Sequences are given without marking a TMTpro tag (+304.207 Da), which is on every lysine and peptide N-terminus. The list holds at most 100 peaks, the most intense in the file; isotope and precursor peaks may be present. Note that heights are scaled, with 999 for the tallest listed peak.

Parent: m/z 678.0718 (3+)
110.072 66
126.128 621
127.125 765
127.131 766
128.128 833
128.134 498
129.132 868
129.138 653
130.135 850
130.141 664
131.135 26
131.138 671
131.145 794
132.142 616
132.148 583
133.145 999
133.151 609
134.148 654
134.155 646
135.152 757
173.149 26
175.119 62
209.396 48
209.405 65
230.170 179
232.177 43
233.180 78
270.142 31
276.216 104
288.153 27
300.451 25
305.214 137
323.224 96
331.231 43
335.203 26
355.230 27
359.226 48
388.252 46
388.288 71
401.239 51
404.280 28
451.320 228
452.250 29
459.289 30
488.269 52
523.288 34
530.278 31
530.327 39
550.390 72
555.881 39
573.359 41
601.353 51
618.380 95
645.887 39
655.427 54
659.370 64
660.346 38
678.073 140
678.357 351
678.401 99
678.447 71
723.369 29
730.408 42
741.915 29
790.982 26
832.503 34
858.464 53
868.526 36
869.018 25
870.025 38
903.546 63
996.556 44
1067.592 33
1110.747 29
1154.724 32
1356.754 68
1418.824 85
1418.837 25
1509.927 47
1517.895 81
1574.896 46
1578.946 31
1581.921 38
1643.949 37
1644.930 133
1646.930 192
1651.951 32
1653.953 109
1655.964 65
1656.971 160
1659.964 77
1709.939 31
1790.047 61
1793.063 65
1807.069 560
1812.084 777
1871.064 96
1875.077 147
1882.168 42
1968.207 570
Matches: {"M(ox)AAEAQKQVK": 0.90}
Modifications: oxidation on M1
Chemical formula: C70[13C]21H157N17[15N]6O25S
Calculated monoisotopic mass: 2031.1968 Da
Precursor mass error: -1.6 ppm
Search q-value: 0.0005
Neutral mass: 2031.194 Da
Marked peaks: 126.128 = reporter ion, 127.125 = reporter ion, 127.131 = reporter ion, 128.128 = reporter ion, 128.134 = reporter ion, 129.132 = reporter ion, 129.138 = reporter ion, 130.135 = reporter ion, 130.141 = reporter ion, 131.135 = reporter ion, 131.138 = reporter ion, 131.145 = reporter ion, 132.142 = reporter ion, 132.148 = reporter ion, 133.145 = reporter ion, 133.151 = reporter ion, 134.148 = reporter ion, 134.155 = reporter ion, 135.152 = reporter ion, 305.214 = cleaved tag, 451.320 = y(1), 452.250 = b(1), 459.289 = b(2)-64, 523.288 = b(2), 530.327 = b(3)-64, 550.390 = y(2), 555.881 = y(4)(2+), 655.427 = y(6)(2+), 659.370 = b(4)-64, 678.073 = precursor(3+), 678.401 = precursor(3+) M+1, 723.369 = b(4), 730.408 = b(5)-64, 741.915 = b(8)(2+), 790.982 = y(9)(2+), 858.464 = b(6)-64, 1110.747 = y(4), 1418.824 = b(8)-64, 1509.927 = y(8), 1517.895 = b(9)-64

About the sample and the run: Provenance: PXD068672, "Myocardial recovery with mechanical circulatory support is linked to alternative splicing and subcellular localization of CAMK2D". The sample analysed here came from Homo sapiens. Sample conditions: material: left ventricular myocardium. Proteins were cut into peptides with trypsin. Measured on Q Exactive HF-X. The peak lists were processed by MaxQuant, which moves fragments of known charge to their 1+ m/z.